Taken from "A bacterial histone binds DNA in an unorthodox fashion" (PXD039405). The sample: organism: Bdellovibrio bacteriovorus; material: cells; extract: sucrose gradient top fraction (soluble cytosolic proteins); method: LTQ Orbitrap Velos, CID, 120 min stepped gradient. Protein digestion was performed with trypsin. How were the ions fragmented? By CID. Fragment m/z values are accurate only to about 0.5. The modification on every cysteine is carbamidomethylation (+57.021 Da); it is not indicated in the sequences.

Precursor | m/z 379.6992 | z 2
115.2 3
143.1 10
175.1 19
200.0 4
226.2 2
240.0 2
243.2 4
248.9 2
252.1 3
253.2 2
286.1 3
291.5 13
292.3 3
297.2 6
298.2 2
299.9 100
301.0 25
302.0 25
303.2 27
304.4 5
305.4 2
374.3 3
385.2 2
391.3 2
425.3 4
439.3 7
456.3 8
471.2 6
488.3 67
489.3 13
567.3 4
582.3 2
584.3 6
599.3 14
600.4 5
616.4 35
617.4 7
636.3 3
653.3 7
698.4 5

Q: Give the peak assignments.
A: 115.2 is a2, 143.1 is b2, 175.1 is y1, 243.2 is a3, 286.1 is y2-NH3, 303.2 is y2, 374.3 is y3, 385.2 is b4, 439.3 is b5-NH3, 456.3 is b5, 471.2 is y4-NH3, 488.3 is y4, 489.3 is y4 isotope, 567.3 is b6-NH3, 584.3 is b6, 599.3 is y5-NH3, 600.4 is y5-NH3 isotope, 616.4 is y5, 617.4 is y5 isotope

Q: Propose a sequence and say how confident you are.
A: AAQNAQR - very strong